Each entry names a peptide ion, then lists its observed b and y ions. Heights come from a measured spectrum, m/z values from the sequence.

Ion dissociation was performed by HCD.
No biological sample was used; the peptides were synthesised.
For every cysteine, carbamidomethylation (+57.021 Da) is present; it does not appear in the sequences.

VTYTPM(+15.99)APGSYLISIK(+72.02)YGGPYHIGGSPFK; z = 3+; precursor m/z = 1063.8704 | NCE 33
147.113=35% y1
201.123=52% b2
294.181=39% y2
391.234=45% y3
465.234=26% b4
592.309=74% y6
705.393=30% y7
842.452=40% y8
1159.589=40% y11
1205.626=73% y22²⁺
1216.611=100% y12
1379.674=83% y13
1579.790=58% y14
1779.906=35% y16

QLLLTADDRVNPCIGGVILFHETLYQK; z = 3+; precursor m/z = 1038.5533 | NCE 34
147.113=11% y1
242.150=97% b2
275.171=13% y2
355.234=100% b3
438.235=29% y3
459.738=8% y7²⁺
468.318=7% b4
533.272=5% y8²⁺
551.319=14% y4
589.814=8% y9²⁺
646.356=3% y10²⁺
652.366=33% y5
724.401=3% y12²⁺
748.880=4% b13²⁺
752.912=5% y13²⁺
781.409=33% y6
918.468=47% y7
937.995=9% y16²⁺
1026.558=6% b9
1065.536=43% y8
1122.602=8% y19²⁺
1125.626=6% b10
1178.620=38% y9
1180.115=17% y20²⁺
1231.647=10% b22²⁺
1237.628=10% y21²⁺
1239.669=27% b11
1273.147=18% y22²⁺
1291.704=33% y10
1323.671=25% y23²⁺
1380.213=27% y24²⁺
1436.755=26% y25²⁺
1447.794=12% y12
1496.753=12% b13
1504.816=34% y13
1617.900=7% y14
1666.858=5% b15
1777.931=6% y15
1874.983=6% y16

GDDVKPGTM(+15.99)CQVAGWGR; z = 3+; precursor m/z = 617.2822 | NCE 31
173.056=41% b2
175.119=33% y1
232.140=17% y2
288.083=42% b3
387.151=36% b4
418.220=2% y3
459.205=1% b9²⁺
475.241=55% y4
515.246=20% b5
546.278=100% y5
645.347=43% y6
652.784=11% b12²⁺
688.303=6% b13²⁺
773.405=15% y7
917.403=9% b9

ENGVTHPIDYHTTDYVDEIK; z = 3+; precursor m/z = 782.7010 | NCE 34
147.113=97% y1
244.093=16% b2
260.197=100% y2
301.114=31% b3
389.239=21% y3
400.183=9% b4
504.266=27% y4
603.335=11% y5
610.793=11% y10²⁺
638.289=32% b6
692.325=8% y11²⁺
749.838=9% y12²⁺
766.398=24% y6
790.852=12% b14²⁺
854.907=44% y14²⁺
872.384=8% b15²⁺
881.425=14% y7
923.436=12% y15²⁺
963.453=36% b9
973.960=11% y16²⁺
979.432=11% b17²⁺
982.473=58% y8
1083.520=82% y9
1126.516=30% b10
1220.579=15% y10
1708.807=16% y14

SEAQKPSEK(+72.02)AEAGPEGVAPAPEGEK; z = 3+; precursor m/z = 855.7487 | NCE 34
147.113=13% y1
217.082=21% b2
276.155=2% y2
288.119=8% b3
333.177=8% y3
364.185=4% y7²⁺
416.178=12% b4
529.262=4% b9²⁺
542.269=4% y11²⁺
544.273=6% b5
559.272=63% y5
564.780=5% b10²⁺
590.796=14% y12²⁺
619.307=3% y13²⁺
630.309=8% y6
693.331=3% b13²⁺
727.362=100% y7
728.357=30% b7
798.399=68% y8
857.400=5% b8
897.468=9% y9
954.489=35% y10
1057.516=8% b9
1083.532=9% y11
1128.553=12% b10
1180.584=28% y12
1237.606=23% y13
1239.603=4% y24²⁺
1257.596=12% b11
1308.643=7% y14
1328.633=12% b12
1385.654=10% b13